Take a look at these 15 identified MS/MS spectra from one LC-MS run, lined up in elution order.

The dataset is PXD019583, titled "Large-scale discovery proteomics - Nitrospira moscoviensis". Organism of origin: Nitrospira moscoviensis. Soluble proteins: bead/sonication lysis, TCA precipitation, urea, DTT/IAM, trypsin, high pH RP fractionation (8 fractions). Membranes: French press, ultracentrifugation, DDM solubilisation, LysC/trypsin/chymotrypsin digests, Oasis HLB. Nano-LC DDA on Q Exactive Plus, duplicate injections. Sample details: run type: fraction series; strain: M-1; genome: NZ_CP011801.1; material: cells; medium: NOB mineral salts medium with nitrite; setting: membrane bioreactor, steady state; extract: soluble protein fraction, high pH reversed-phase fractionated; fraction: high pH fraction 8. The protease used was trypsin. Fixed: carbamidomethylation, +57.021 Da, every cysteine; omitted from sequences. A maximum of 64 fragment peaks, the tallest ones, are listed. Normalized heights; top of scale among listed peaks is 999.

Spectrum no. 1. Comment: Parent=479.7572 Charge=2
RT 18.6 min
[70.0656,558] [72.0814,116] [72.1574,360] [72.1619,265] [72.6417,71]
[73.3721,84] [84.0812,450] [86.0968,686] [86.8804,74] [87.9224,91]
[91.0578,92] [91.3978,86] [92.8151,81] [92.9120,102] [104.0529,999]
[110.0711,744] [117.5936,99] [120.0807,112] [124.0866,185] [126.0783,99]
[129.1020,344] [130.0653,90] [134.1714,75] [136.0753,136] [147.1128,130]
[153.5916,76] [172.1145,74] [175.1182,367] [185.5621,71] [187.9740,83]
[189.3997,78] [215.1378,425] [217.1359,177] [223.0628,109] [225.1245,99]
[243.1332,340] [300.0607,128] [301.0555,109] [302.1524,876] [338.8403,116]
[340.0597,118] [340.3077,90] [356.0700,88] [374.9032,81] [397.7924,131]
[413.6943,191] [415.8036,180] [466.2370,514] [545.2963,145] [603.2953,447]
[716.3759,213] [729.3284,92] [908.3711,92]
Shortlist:
1) ELIHGAYR	99%
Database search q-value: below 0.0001; From protein: Plasmid stabilization system (NITMOv2_1312, A0A0K2G9X1); Position in protein: 63-70; Measured neutral mass: 957.500 Da; Order not fixed by the main ion series: E1-L2, G5-Y7
Marked peaks:
m/z 86.0968: imm L/I
m/z 110.0711: imm H
m/z 136.0753: imm Y
m/z 175.1182: y1
m/z 215.1378: a2
m/z 225.1245: b2-H2O
m/z 243.1332: b2
m/z 302.1524: y5++
m/z 466.2370: y4
m/z 603.2953: y5
m/z 716.3759: y6

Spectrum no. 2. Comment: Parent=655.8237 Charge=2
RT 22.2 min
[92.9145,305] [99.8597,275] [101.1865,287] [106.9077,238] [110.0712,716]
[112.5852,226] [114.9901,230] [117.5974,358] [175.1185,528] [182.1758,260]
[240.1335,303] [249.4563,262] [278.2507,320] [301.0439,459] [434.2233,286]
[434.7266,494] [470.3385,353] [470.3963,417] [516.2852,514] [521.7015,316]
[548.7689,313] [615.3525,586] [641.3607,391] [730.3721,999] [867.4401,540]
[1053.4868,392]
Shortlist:
1) GTVDAHDVAQAAR	99%
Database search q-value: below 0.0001; From protein: Pyruvate dehydrogenase E1 component (pdhA, A0A0K2GIK6); Position in protein: 867-879; Measured neutral mass: 1309.633 Da; Order not fixed by the main ion series: G1-V3, D4-A5, A9-A12
Marked peaks:
m/z 110.0712: imm H
m/z 175.1185: y1
m/z 240.1335: b3-H2O
m/z 434.2233: y8++
m/z 516.2852: y5
m/z 615.3525: y6
m/z 730.3721: y7
m/z 867.4401: y8
m/z 1053.4868: y10

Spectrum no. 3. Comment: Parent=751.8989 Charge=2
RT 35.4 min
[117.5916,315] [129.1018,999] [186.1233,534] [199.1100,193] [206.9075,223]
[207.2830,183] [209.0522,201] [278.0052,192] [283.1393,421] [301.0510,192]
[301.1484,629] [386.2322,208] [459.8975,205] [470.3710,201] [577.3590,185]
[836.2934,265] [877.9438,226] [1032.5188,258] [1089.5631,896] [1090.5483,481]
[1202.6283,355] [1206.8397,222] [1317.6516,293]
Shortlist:
1) GKDIGLDEFQRPK	90%
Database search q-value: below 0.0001; From protein: Putative NiFe hydrogenase small subunit (hupS, A0A088NA13); Position in protein: 180-192; Measured neutral mass: 1501.783 Da; Order not fixed by the main ion series: G1-K2, G5-K13
Marked peaks:
m/z 129.1018: y1-H2O
m/z 186.1233: b2
m/z 283.1393: b3-H2O
m/z 301.1484: b3
m/z 1089.5631: y9

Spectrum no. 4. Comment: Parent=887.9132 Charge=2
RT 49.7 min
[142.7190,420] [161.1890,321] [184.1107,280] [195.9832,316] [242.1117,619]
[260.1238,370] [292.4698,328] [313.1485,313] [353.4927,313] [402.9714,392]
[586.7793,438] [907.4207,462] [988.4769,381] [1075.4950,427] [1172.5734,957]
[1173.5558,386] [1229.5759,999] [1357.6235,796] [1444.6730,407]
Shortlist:
1) SATASGAGPPATLEEMER	90%
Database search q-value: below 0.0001; From protein: Transcriptional regulator, NifA subfamily, Fis Family (NITMOv2_4005, A0A0K2GHP8); Position in protein: 735-752; Measured neutral mass: 1773.812 Da; Order not fixed by the main ion series: S1-T3, G6-A7, P10-A11, T12-R18
Marked peaks:
m/z 242.1117: b3-H2O
m/z 260.1238: b3
m/z 313.1485: b4-H2O
m/z 586.7793: y10++
m/z 907.4207: y7
m/z 1075.4950: y9
m/z 1172.5734: y10
m/z 1229.5759: y11
m/z 1357.6235: y13
m/z 1444.6730: y14

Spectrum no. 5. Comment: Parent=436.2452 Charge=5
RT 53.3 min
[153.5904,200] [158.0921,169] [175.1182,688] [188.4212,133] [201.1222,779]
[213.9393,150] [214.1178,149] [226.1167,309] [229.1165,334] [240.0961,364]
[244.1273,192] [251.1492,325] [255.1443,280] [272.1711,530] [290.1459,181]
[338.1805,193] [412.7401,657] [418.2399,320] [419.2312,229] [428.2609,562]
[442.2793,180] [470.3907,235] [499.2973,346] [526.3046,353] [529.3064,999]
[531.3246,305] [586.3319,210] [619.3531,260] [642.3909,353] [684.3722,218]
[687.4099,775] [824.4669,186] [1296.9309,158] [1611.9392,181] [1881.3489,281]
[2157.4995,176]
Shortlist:
1) QQVVDKIESVNLHGVLKDR	90%
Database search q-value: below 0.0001; From protein: RNA polymerase sigma factor SigA (rpoD, A0A0K2G9K6); Position in protein: 241-259; Measured neutral mass: 2176.190 Da; Order not fixed by the main ion series: Q1-E8, S9-V10, N11-L12, G14-V15
Marked peaks:
m/z 158.0921: y1-NH3
m/z 175.1182: y1
m/z 240.0961: b2-NH3
m/z 290.1459: y2
m/z 338.1805: b3-H2O
m/z 412.7401: y7++
m/z 418.2399: y3
m/z 526.3046: y9++
m/z 531.3246: y4
m/z 619.3531: y11++
m/z 687.4099: y6
m/z 824.4669: y7

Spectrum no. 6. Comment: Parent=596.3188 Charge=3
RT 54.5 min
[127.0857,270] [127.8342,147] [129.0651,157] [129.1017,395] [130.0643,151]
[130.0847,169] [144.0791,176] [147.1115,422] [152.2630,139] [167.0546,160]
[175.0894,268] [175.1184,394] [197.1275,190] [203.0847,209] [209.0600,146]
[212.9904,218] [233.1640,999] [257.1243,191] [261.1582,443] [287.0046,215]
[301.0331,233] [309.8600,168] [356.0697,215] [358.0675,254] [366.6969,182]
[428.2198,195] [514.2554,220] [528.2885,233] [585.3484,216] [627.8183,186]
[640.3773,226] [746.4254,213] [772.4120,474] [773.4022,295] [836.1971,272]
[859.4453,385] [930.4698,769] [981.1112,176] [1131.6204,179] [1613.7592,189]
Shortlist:
1) RPFALM[+15.9949]MGQVLVHSGK	85%
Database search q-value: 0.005; From protein: Putative NADH-quinone oxidoreductase, subunit G (NITMOv2_0163, A0A0K2G6N0); Position in protein: 784-799; Measured neutral mass: 1785.935 Da; Order not fixed by the main ion series: R1-L5, M7-V10, L11-V12, H13-G15
Marked peaks:
m/z 129.1017: y1-H2O
m/z 130.0847: y1-NH3
m/z 147.1115: y1
m/z 366.6969: b6++
m/z 428.2198: y4
m/z 528.2885: y10++
m/z 585.3484: b5
m/z 640.3773: y6

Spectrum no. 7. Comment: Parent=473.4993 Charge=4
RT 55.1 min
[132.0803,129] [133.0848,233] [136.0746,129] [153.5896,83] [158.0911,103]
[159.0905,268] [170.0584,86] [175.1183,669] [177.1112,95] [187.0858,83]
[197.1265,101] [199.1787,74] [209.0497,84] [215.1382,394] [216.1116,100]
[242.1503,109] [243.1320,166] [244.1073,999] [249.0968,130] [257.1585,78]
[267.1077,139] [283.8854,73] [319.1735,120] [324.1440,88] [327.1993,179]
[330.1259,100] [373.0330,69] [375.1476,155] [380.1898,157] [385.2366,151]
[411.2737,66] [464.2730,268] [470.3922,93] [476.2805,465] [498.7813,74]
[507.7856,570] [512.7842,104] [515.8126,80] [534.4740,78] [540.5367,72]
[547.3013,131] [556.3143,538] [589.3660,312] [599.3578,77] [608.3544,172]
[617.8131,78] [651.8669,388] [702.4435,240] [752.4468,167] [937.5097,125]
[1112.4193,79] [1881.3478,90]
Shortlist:
1) LEHWVDPSGTPIRLDR	90%
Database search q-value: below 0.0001; From protein: Uncharacterized protein (NITMOv2_4145, A0A0K2GIT5); Position in protein: 221-236; Measured neutral mass: 1889.968 Da; Order not fixed by the main ion series: L1-E2, W4-D6, G9-T10, P11-D15
Marked peaks:
m/z 158.0911: y1-NH3
m/z 159.0905: imm W
m/z 175.1183: y1
m/z 215.1382: a2
m/z 243.1320: b2
m/z 257.1585: y6+++
m/z 380.1898: b3
m/z 385.2366: y6++
m/z 464.2730: y8++
m/z 498.7813: y9-H2O++
m/z 507.7856: y9++
m/z 547.3013: y10-H2O++
m/z 556.3143: y10++
m/z 752.4468: y6-NH3

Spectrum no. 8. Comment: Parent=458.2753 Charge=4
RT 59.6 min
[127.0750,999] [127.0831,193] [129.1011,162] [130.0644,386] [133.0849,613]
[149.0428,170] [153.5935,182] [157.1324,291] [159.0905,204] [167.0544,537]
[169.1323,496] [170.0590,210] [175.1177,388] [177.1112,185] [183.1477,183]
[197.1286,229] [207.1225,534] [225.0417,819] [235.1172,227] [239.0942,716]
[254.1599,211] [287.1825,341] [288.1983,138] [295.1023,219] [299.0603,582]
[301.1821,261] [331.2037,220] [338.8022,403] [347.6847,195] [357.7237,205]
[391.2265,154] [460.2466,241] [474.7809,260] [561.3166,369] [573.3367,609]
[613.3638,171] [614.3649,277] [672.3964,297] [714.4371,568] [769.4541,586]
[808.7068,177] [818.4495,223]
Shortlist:
1) RPHPLLPHLPVLEGVR	99%
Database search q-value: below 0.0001; From protein: Uncharacterized protein (NITMOv2_1240, A0A0K2G9N9); Position in protein: 107-122; Measured neutral mass: 1829.072 Da; Order not fixed by the main ion series: R1-P2, P4-L5, P7-H8, G14-V15
Marked peaks:
m/z 175.1177: y1
m/z 254.1599: b2
m/z 301.1821: b5++
m/z 331.2037: y3
m/z 357.7237: b6++
m/z 391.2265: b3
m/z 460.2466: y4
m/z 474.7809: b8++
m/z 573.3367: y5
m/z 672.3964: y6
m/z 714.4371: b6
m/z 769.4541: y7

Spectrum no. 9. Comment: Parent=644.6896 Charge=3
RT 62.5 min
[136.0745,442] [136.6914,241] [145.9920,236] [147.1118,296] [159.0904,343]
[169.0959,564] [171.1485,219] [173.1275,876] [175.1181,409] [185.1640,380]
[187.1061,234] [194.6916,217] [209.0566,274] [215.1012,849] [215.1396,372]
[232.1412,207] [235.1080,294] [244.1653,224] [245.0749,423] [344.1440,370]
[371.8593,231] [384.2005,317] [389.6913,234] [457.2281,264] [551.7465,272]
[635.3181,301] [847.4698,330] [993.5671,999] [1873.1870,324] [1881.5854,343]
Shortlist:
1) VDEIVVFHPLGTEHLVK	90%
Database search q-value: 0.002; From protein: Chaperone protein ClpB (clpB, A0A0K2GCG7); Position in protein: 761-777; Measured neutral mass: 1931.047 Da; Order not fixed by the main ion series: V1-D2, V5-H8, P9-V16
Marked peaks:
m/z 147.1118: y1
m/z 187.1061: a2
m/z 215.1012: b2
m/z 344.1440: b3
m/z 384.2005: VFH internal
m/z 457.2281: b4
m/z 993.5671: y9

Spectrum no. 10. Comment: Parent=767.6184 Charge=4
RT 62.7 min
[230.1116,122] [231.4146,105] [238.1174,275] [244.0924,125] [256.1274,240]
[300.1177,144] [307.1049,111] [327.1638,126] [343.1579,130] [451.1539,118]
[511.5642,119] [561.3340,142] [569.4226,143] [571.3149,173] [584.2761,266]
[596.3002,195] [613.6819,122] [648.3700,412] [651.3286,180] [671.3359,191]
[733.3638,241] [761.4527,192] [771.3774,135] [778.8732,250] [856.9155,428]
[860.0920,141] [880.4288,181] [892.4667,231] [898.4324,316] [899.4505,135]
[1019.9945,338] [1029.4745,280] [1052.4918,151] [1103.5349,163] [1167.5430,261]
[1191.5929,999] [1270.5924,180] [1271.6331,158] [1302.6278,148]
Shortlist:
1) THTNPLSFMPSAAGVGSAAAFGHSAEHMKR	90%
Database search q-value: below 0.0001; From protein: 2-oxoglutarate:ferredoxin oxidoreductase delta subunit (forD, A0A0K2G932); Position in protein: 225-254; Measured neutral mass: 3066.444 Da; Order not fixed by the main ion series: T1-F8, P10-A13, G14-V15, G16-A18, A20-F21, G22-E26, H27-R30
Marked peaks:
m/z 230.1116: SAA internal
m/z 238.1174: PSA-H2O internal
m/z 256.1274: PSA internal
m/z 327.1638: PSAA internal
m/z 571.3149: y4
m/z 671.3359: y12++
m/z 733.3638: b7-H2O
m/z 778.8732: y15++
m/z 856.9155: y17++
m/z 880.4288: b8-H2O
m/z 898.4324: b8
m/z 899.4505: b19++
m/z 1019.9945: y21++
m/z 1029.4745: b9
m/z 1052.4918: y9
m/z 1270.5924: y11
Looks chimeric with: VDQPSDMLSSVTVR [z=2] - b3 343.1579, y5 561.3340, y6 648.3700, y7 761.4527, y11 1191.5929

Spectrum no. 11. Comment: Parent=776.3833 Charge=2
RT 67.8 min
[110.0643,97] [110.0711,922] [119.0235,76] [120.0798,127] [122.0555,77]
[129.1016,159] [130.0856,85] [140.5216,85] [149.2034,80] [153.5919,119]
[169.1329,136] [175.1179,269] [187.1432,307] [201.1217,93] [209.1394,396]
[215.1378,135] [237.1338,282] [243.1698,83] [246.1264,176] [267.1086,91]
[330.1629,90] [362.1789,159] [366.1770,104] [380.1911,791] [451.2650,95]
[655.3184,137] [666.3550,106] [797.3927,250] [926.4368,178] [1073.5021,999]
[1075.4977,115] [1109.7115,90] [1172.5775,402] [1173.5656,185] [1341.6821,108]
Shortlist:
1) LEHVFEMAVFSSR	99%
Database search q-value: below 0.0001; From protein: UPF0114 protein NITMOv2_0509 (NITMOv2_0509, A0A0K2G7P5); Position in protein: 24-36; Measured neutral mass: 1550.752 Da; Order not fixed by the main ion series: L1-E2, A8-S12
Marked peaks:
m/z 110.0711: imm H
m/z 120.0798: imm F
m/z 175.1179: y1
m/z 209.1394: HV-CO internal
m/z 215.1378: a2
m/z 237.1338: HV internal
m/z 267.1086: EH internal
m/z 362.1789: b3-H2O
m/z 366.1770: EHV internal
m/z 380.1911: b3
m/z 655.3184: y11++
m/z 666.3550: y6
m/z 797.3927: y7
m/z 926.4368: y8
m/z 1073.5021: y9
m/z 1172.5775: y10

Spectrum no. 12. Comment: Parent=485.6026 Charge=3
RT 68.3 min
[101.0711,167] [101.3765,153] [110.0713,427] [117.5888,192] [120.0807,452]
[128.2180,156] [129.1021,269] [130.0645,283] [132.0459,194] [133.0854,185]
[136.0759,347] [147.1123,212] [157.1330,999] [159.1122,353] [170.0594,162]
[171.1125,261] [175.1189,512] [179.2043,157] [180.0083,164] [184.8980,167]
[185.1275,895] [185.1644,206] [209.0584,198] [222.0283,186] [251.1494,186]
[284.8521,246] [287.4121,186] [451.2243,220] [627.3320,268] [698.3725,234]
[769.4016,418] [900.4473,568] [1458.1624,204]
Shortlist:
1) LAALSVMAAHMALR	90%
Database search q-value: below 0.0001; From protein: Uncharacterized protein (NITMOv2_2526, A0A0K2GDL8); Position in protein: 76-89; Measured neutral mass: 1453.786 Da; Order not fixed by the main ion series: L1-A2, A3-V6, H10-L13
Marked peaks:
m/z 110.0713: imm H
m/z 157.1330: a2
m/z 175.1189: y1
m/z 185.1275: b2
m/z 627.3320: y5
m/z 698.3725: y6
m/z 769.4016: y7
m/z 900.4473: y8

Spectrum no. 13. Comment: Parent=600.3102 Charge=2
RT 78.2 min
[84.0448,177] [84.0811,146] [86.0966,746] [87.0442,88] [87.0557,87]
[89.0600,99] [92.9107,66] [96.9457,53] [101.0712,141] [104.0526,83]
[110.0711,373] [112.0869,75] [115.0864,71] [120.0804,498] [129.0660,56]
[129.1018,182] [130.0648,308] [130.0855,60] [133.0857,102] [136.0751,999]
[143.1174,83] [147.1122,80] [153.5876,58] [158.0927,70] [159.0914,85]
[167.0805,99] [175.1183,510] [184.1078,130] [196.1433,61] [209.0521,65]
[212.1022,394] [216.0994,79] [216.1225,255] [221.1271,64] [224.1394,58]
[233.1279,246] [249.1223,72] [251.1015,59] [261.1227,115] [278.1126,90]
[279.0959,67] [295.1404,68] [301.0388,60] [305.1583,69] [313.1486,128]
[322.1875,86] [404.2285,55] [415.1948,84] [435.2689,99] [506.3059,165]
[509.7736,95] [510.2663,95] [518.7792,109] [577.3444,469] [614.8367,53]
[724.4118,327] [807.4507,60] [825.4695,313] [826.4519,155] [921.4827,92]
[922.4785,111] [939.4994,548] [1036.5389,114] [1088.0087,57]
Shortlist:
1) YPNTFAALFR	99%
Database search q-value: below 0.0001; From protein: Putative nitrate ABC transporter, nitrate binding protein NrtA (NITMOv2_1271, A0A0K2GA00); Position in protein: 305-314; Measured neutral mass: 1198.606 Da; Order not fixed by the main ion series: N3-T4
Marked peaks:
m/z 86.0966: imm L/I
m/z 87.0557: imm N
m/z 112.0869: imm R-NH3
m/z 120.0804: imm F
m/z 136.0751: imm Y
m/z 158.0927: y1-NH3
m/z 175.1183: y1
m/z 184.1078: PN-CO internal
m/z 212.1022: PN internal
m/z 221.1271: TF-CO internal
m/z 233.1279: a2
m/z 249.1223: TF internal
m/z 261.1227: b2
m/z 295.1404: PNT-H2O internal
m/z 305.1583: y2-NH3
m/z 313.1486: PNT internal
m/z 322.1875: y2
m/z 404.2285: y7-H2O++
m/z 435.2689: y3
m/z 506.3059: y4
m/z 509.7736: y9-H2O++
m/z 510.2663: y9-NH3++
m/z 518.7792: y9++
m/z 577.3444: y5
m/z 724.4118: y6
m/z 807.4507: y7-H2O
m/z 921.4827: y8-H2O
m/z 922.4785: y8-NH3
m/z 939.4994: y8

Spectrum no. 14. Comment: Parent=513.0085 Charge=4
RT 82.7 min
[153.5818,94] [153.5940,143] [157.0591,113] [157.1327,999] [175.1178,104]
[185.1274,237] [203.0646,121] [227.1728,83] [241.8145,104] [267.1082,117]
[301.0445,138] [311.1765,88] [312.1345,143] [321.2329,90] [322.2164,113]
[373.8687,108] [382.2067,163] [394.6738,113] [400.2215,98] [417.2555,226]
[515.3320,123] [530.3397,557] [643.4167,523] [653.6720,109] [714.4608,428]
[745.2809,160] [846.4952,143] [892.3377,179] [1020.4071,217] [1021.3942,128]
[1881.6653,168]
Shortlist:
1) AISDFEHEFQMALINRK	90%
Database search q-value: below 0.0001; From protein: Phosphopantetheine adenylyltransferase (coaD, A0A0K2GC93); Position in protein: 91-107; Measured neutral mass: 2048.005 Da; Order not fixed by the main ion series: A1-I2, S3-M11, N15-K17
Marked peaks:
m/z 157.1327: a2
m/z 185.1274: b2
m/z 203.0646: SD internal
m/z 227.1728: LI internal
m/z 267.1082: EH internal
m/z 322.2164: y5++
m/z 417.2555: y3
m/z 530.3397: y4
m/z 643.4167: y5
m/z 714.4608: y6

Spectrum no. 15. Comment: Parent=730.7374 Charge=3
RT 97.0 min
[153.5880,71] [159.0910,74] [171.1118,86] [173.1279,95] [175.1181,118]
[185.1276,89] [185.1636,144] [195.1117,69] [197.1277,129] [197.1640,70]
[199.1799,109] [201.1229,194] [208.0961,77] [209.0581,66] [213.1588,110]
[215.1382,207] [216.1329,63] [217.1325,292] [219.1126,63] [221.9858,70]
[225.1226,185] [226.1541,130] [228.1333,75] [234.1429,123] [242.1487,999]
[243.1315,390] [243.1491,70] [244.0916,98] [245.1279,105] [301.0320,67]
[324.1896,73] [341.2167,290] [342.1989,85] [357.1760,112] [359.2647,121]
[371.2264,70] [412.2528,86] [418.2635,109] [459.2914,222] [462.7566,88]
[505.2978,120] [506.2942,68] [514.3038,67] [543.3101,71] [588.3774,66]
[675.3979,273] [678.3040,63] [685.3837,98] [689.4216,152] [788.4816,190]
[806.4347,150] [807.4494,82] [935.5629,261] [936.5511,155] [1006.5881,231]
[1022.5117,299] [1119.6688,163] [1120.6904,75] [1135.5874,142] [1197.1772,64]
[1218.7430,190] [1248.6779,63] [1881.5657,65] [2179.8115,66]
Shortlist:
1) KSLNEIKEILSEMGLSLGTK	90%
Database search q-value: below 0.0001; From protein: DNA-directed RNA polymerase subunit alpha (rpoA, A0A0K2G9L2); Position in protein: 300-319; Measured neutral mass: 2189.190 Da; Order not fixed by the main ion series: K1-S2, L3-I6, K7-E8, S11-E12, G14-L15, L17-K20
Marked peaks:
m/z 201.1229: y4-NH3++
m/z 216.1329: b2
m/z 418.2635: y4
m/z 462.7566: b8-H2O++
m/z 505.2978: y5
m/z 675.3979: y7
m/z 685.3837: b6
m/z 806.4347: y8
m/z 1022.5117: y10
m/z 1135.5874: y11
m/z 1248.6779: y12
Looks chimeric with: LQVLAFVTTQLVK [z=2] - b2 242.1487, b3 341.2167, y3 359.2647, y7 788.4816, y9 1006.5881, y10 1119.6688, y11 1218.7430